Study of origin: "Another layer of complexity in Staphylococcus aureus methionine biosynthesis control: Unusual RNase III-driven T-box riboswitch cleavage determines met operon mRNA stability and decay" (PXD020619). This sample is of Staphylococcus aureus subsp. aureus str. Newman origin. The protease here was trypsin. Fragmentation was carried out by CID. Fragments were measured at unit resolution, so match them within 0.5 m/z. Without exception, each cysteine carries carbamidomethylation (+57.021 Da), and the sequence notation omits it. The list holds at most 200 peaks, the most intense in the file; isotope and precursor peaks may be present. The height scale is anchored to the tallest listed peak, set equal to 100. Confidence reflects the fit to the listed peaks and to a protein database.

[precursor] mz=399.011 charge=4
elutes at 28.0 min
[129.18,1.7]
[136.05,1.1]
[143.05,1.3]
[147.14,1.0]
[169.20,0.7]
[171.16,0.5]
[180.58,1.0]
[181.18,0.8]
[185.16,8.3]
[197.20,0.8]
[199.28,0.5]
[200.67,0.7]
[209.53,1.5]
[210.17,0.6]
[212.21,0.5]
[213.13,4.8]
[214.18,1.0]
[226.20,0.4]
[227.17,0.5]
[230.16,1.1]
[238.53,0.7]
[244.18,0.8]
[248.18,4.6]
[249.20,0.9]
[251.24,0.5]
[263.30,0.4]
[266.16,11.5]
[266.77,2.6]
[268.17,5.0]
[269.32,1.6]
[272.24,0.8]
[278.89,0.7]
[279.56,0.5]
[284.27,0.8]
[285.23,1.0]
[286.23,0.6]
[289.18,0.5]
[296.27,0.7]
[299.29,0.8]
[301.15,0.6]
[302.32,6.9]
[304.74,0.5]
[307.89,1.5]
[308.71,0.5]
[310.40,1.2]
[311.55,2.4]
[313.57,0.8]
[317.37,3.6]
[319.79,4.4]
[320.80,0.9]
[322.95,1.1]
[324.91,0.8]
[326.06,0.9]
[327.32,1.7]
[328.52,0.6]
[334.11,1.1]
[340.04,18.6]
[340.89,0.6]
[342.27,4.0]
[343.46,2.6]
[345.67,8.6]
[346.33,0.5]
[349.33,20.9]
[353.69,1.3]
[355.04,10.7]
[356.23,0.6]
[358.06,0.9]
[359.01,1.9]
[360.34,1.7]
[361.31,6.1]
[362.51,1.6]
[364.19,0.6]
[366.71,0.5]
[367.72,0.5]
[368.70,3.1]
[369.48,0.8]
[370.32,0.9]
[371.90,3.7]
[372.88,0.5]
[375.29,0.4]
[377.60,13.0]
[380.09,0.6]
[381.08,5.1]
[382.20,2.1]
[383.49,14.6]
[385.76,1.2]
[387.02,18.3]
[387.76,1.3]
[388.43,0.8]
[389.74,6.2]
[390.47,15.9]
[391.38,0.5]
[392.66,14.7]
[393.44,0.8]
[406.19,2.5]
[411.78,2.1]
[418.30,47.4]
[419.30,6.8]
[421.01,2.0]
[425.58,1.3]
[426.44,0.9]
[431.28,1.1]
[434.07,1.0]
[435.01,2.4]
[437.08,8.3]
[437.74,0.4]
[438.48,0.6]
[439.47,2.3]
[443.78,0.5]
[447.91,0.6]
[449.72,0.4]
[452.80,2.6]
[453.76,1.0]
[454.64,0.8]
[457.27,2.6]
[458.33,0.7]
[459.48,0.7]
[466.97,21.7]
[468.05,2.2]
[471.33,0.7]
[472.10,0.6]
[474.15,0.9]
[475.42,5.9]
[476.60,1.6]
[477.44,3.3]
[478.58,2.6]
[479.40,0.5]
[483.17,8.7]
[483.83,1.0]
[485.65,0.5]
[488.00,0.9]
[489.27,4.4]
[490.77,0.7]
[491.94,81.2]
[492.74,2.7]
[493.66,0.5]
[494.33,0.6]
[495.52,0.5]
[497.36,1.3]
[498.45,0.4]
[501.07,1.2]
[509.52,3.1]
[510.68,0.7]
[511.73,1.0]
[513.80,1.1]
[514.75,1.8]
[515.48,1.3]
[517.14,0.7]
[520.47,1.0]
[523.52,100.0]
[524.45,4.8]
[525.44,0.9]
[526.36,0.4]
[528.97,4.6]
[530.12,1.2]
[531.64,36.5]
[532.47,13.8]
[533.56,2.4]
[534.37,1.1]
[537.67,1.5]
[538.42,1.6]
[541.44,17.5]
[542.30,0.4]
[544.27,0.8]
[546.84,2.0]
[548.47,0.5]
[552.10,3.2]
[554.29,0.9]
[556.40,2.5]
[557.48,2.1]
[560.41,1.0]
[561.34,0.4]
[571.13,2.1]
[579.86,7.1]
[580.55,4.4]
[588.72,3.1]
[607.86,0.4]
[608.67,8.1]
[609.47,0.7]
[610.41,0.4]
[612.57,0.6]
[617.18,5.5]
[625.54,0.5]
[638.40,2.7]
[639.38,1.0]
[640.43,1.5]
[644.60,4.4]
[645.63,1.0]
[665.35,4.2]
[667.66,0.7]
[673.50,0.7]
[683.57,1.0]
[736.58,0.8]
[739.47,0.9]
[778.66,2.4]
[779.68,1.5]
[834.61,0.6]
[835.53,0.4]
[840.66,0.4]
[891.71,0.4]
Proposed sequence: KRPATAKPVLLGITK - 0.99
Formula: C73H133N21O18; Intensity explained: 23%; Backbone bonds with an ion: 7 of 14; Species: Staphylococcus aureus; Observed mass: 1592.015 Da
Peak labels:
- 248.18: y2
- 361.31: y3
- 418.30: y4
- 266.16: y5²⁺
- 421.01: y8²⁺
- 437.08: y13³⁺
- 377.60: b7²⁺
- 475.42: b9²⁺
- 355.04: b10³⁺
- 392.66: b11³⁺
- 483.17: b14³⁺ or y14-H2O³⁺
- 531.64: y5 or b10²⁺
- 362.51: y3+i
- 419.30: y4+i